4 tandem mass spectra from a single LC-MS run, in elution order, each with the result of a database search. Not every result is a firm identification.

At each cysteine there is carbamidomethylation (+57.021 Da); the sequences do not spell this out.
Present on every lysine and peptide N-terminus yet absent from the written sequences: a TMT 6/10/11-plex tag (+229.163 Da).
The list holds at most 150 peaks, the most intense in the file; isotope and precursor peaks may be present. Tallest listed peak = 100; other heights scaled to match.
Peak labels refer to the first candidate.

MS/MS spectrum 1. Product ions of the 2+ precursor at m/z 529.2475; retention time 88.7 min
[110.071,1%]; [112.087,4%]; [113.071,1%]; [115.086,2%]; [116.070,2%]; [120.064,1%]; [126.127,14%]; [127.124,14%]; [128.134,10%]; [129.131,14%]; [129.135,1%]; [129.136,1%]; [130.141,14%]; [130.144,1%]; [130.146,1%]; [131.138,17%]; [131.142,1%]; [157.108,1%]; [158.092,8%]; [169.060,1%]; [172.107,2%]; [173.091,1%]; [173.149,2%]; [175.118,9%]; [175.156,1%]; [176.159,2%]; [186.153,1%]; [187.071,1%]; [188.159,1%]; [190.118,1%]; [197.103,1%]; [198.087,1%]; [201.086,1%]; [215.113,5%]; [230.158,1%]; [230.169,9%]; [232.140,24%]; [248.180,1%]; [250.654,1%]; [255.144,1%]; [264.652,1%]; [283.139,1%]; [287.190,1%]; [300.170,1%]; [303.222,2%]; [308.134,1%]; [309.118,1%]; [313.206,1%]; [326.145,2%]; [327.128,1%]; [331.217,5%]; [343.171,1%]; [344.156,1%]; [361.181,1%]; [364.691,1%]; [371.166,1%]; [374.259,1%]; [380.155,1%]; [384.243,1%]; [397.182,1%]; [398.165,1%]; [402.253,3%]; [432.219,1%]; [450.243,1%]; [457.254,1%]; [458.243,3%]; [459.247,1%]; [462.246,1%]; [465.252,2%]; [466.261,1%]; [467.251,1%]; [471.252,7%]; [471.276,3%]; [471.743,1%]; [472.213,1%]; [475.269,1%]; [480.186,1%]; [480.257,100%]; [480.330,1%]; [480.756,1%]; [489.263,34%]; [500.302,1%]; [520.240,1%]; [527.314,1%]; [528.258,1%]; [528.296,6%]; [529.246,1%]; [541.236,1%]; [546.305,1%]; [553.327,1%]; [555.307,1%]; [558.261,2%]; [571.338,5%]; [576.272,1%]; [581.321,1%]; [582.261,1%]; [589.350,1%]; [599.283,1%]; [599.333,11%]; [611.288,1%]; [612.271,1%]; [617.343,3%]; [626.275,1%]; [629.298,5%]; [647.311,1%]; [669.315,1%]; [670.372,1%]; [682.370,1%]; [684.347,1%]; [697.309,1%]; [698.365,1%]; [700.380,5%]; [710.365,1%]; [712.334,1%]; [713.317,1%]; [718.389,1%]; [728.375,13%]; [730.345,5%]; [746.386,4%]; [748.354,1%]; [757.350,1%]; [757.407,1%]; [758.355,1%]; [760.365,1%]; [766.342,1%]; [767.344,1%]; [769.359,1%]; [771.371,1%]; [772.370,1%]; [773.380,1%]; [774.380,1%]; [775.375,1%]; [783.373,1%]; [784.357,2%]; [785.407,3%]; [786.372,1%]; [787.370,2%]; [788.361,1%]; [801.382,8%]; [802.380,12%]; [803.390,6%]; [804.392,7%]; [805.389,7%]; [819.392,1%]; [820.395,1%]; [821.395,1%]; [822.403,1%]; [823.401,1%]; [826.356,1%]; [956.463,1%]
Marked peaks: 175.118 y1; 232.140 y2; 361.181 y3; 432.219 y4; 331.217 b1; 402.253 b2; 626.275 b4; 697.309 b5; 826.356 b6; 157.108 y1-H2O; 158.092 y1-NH3; 215.113 y2-NH3; 343.171 y3-H2O; 344.156 y3-NH3; 472.213 y5-NH3; 558.261 y6-H3PO4; 629.298 y7-H3PO4; 384.243 b2-H2O; 471.276 b3-H3PO4; 599.333 b5-H3PO4; 728.375 b6-H3PO4; 303.222 a1; 374.259 a2; 669.315 a5; 480.257 p-H3PO4++; 520.240 p-H2O++; 529.246 p++; 169.060 int EG-H2O; 173.091 int AE-CO; 187.071 int EG; 201.086 int AE; 112.087 immonium R-NH3; 230.169 whole tag; 126.127 tag reporter; 127.124 tag reporter; 128.134 tag reporter; 129.131 tag reporter; 129.135 tag reporter; 129.136 tag reporter; 130.141 tag reporter; 130.144 tag reporter; 130.146 tag reporter; 131.138 tag reporter; 131.142 tag reporter; 480.756 p-H3PO4++ iso1
Best candidate: TAS[Phospho]GAEGR
Estimated confidence: 0.99
Mods: phosphorylation on S3
Elemental formula: C36[13C]4H70N12[15N]O18P
Calculated mass: 1056.4804 Da
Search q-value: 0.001

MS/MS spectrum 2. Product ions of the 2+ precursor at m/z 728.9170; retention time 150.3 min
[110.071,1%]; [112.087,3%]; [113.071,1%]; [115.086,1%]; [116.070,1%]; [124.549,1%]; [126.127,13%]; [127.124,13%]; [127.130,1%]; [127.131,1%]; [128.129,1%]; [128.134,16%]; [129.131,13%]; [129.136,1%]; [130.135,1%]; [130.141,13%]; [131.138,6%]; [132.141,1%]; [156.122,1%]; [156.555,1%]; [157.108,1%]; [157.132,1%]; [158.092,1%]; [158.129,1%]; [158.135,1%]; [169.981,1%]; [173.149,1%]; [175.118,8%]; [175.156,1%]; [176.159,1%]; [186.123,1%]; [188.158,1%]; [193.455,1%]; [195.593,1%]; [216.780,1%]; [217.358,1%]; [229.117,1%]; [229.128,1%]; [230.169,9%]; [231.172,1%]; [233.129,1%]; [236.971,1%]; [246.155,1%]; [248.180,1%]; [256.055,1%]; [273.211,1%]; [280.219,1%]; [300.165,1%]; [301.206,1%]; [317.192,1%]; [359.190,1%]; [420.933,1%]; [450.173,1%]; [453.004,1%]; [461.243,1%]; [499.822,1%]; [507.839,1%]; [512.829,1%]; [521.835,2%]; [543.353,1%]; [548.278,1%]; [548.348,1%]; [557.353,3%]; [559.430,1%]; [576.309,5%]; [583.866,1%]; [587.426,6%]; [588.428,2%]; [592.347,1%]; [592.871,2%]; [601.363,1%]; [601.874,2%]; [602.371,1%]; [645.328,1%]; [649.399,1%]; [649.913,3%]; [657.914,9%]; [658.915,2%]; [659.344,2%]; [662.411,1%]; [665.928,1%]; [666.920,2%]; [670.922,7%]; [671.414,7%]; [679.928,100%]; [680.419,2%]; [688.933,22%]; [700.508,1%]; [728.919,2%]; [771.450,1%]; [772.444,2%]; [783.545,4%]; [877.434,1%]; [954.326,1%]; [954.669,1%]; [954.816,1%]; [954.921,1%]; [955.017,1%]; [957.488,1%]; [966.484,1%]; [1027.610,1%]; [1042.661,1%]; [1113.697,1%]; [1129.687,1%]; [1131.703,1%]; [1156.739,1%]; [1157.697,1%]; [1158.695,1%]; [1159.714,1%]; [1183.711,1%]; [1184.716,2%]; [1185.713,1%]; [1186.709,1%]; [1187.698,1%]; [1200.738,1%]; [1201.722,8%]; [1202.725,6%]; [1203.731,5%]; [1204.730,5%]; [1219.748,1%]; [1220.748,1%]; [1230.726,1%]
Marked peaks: 175.118 y1; 246.155 y2; 317.192 y3; 576.309 y6; 587.426 b1; 700.508 b2; 157.108 y1-H2O; 158.092 y1-NH3; 229.128 y2-NH3; 300.165 y3-NH3; 659.344 y7-H3PO4; 783.545 b3-H3PO4; 1042.661 b6-H3PO4; 521.835 b6-H3PO4++; 1113.697 b7-H3PO4; 557.353 b7-H3PO4++; 592.871 b8-H3PO4++; 559.430 a1; 679.928 p-H3PO4++; 728.919 p++; 112.087 immonium R-NH3; 230.169 whole tag; 126.127 tag reporter; 127.124 tag reporter; 127.130 tag reporter; 127.131 tag reporter; 128.129 tag reporter; 128.134 tag reporter; 129.131 tag reporter; 129.136 tag reporter; 130.135 tag reporter; 130.141 tag reporter; 131.138 tag reporter; 132.141 tag reporter iso1; 231.172 whole tag iso1; 588.428 b1 iso1
Best candidate: KLT[Phospho]GTTAAR
Estimated confidence: 0.98
Mods: phosphorylation on T3
Elemental formula: C54[13C]8H112N15[15N]2O20P
Calculated mass: 1455.8216 Da
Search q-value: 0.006

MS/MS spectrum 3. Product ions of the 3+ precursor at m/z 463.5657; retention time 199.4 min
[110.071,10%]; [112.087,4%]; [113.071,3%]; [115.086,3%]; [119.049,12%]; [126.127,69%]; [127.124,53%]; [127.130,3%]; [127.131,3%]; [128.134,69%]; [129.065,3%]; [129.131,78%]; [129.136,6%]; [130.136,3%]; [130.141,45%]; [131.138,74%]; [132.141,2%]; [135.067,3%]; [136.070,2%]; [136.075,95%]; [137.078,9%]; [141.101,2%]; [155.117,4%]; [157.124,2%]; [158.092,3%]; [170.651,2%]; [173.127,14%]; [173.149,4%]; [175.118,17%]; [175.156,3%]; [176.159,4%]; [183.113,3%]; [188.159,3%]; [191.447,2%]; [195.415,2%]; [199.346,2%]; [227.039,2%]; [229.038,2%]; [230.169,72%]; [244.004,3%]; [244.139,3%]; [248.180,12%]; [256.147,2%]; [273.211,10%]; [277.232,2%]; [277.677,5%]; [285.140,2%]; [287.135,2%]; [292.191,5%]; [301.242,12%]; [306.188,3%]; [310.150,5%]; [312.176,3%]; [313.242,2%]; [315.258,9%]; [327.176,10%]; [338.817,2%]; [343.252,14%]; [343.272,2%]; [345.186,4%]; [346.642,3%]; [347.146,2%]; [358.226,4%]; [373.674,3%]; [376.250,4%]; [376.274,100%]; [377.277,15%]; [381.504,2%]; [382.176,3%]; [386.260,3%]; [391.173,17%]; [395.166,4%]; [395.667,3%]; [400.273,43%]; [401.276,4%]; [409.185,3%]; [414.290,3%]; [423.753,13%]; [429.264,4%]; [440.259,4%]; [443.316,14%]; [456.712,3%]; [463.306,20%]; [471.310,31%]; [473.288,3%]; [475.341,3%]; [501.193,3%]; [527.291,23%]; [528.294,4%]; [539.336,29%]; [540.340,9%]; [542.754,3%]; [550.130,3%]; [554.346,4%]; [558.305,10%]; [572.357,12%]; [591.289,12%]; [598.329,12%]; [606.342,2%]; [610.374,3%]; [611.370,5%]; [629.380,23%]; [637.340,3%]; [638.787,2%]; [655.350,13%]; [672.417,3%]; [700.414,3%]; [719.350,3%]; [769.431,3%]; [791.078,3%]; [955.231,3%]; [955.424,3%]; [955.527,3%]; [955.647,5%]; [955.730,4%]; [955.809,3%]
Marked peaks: 175.118 y1; 343.252 b1; 400.273 b2; 471.310 b3; 572.357 b4; 629.380 b5; 700.414 b6; 158.092 y1-NH3; 244.139 y2-H3PO4; 391.173 y3-H3PO4; 591.289 y5-H3PO4; 719.350 y7-H3PO4; 554.346 b4-H2O; 611.370 b5-H2O; 769.431 b7-H2O; 315.258 a1; 443.316 a3; 672.417 a6; 287.135 int GATG; 112.087 immonium R-NH3; 230.169 whole tag; 126.127 tag reporter; 127.124 tag reporter; 127.130 tag reporter; 127.131 tag reporter; 128.134 tag reporter; 129.131 tag reporter; 129.136 tag reporter; 130.136 tag reporter; 130.141 tag reporter; 131.138 tag reporter; 132.141 tag reporter iso1; 401.276 b2 iso1
Best candidate: LGATGASIM[Oxidation]S[Phospho]R
Estimated confidence: 0.70
Other candidates: LGATGAS[Phospho]IM[Oxidation]SR (prob. 0.30)
The site of the modification is ambiguous.

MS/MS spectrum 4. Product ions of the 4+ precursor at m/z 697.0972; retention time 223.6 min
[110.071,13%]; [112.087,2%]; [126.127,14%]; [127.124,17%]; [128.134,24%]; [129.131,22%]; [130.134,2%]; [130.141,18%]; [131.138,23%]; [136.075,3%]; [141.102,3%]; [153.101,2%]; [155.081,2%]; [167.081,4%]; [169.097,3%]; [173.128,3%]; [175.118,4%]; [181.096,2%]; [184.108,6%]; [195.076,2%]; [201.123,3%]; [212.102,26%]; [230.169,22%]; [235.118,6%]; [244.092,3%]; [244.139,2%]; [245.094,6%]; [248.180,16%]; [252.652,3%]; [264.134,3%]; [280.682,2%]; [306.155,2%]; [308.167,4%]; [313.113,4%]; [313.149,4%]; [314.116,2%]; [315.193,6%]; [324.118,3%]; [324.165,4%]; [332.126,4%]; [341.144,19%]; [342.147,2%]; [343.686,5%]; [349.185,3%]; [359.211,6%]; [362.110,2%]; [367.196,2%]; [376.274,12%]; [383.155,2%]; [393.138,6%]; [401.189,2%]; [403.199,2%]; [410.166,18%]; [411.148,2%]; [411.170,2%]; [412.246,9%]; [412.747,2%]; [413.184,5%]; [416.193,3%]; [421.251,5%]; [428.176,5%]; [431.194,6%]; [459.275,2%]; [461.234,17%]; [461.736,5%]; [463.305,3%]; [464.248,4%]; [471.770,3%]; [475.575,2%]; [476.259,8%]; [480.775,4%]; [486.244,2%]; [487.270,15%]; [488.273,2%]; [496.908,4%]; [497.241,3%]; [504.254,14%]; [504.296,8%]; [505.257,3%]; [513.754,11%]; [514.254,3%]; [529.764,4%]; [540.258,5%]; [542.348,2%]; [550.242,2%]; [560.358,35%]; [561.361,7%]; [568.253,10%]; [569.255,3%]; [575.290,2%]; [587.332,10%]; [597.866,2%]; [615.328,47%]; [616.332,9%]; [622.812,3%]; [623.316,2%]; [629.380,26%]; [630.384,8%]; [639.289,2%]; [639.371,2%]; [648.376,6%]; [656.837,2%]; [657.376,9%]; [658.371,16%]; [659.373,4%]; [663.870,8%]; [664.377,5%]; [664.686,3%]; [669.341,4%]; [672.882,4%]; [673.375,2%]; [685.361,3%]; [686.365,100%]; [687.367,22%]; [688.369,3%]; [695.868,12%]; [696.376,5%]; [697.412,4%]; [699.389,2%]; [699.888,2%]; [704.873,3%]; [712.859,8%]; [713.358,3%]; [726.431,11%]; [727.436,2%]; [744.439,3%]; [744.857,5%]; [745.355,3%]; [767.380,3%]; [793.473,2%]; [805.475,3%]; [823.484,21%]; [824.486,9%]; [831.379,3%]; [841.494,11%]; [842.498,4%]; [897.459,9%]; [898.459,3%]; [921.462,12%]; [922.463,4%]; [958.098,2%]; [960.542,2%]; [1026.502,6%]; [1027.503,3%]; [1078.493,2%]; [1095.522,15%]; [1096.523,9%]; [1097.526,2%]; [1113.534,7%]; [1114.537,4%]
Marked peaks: 376.274 y1; 463.305 y2; 560.358 y3; 280.682 y3++; 921.462 y6; 461.234 y6++; 529.764 y7++; 622.812 y9++; 744.857 y11++; 496.908 y11+++; 359.211 b1; 487.270 b2; 615.328 b3; 686.365 b4; 897.459 b6; 1026.502 b7; 1113.534 b8; 542.348 y3-H2O; 629.380 y4-H3PO4; 315.193 y4-H3PO4++; 726.431 y5-H3PO4; 823.484 y6-H3PO4; 412.246 y6-H3PO4++; 960.542 y7-H3PO4; 480.775 y7-H3PO4++; 712.859 y11-CH4SO++; 669.341 b4-NH3; 1095.522 b8-H2O; 459.275 a2; 587.332 a3; 658.371 a4; 141.102 int AP-CO; 169.097 int AP; 173.128 int SL-CO; 184.108 int PN-CO; 201.123 int SL; 212.102 int PN; 235.118 int HP; 244.092 int NE; 245.094 int PM[Oxidation]; 306.155 int SVH-H2O; 314.116 int PM[Oxidation]S-H2O; 324.165 int SVH; 332.126 int PM[Oxidation]S; 341.144 int PNE; 362.110 int PPS[Phospho]; 428.176 int PNES; 431.194 int PM[Oxidation]SV; 568.253 int PM[Oxidation]SVH; 110.071 immonium H; 230.169 whole tag; 126.127 tag reporter; 127.124 tag reporter; 128.134 tag reporter; 129.131 tag reporter; 130.134 tag reporter; 130.141 tag reporter; 131.138 tag reporter; 342.147 int PNE iso1; 412.747 y6-H3PO4++ iso1; 461.736 y6++ iso1; 488.273 b2 iso1; 497.241 y11+++ iso1; 561.361 y3 iso1; 569.255 int PM[Oxidation]SVH iso1; 616.332 b3 iso1; 623.316 y9++ iso1; 630.384 y4-H3PO4 iso1; 659.373 a4 iso1; 687.367 b4 iso1; 688.369 b4 iso2; 713.358 y11-CH4SO++ iso1; 727.436 y5-H3PO4 iso1; 745.355 y11++ iso1; 824.486 y6-H3PO4 iso1; 898.459 b6 iso1; 922.463 y6 iso1; 1027.503 b7 iso1; 1096.523 b8-H2O iso1; 1097.526 b8-H2O iso2; 1114.537 b8 iso1
Best candidate: EQQAPNESLAPM[Oxidation]SVHPPS[Phospho]PSK
Estimated confidence: 0.99
Mods: oxidation on M12 and phosphorylation on S18
Elemental formula: C111[13C]8H192N29[15N]2O41PS
Calculated mass: 2784.3559 Da
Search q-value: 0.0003

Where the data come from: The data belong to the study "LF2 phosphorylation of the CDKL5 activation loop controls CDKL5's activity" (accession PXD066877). The sample was obtained from Chlamydomonas reinhardtii. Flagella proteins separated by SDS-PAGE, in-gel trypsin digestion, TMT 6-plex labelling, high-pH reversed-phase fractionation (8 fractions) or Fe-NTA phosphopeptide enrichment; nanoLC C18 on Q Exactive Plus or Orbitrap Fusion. The sample: method: TMT 6-plex, Q Exactive Plus. Proteins were subjected to digestion with trypsin. Acquired with HCD fragmentation.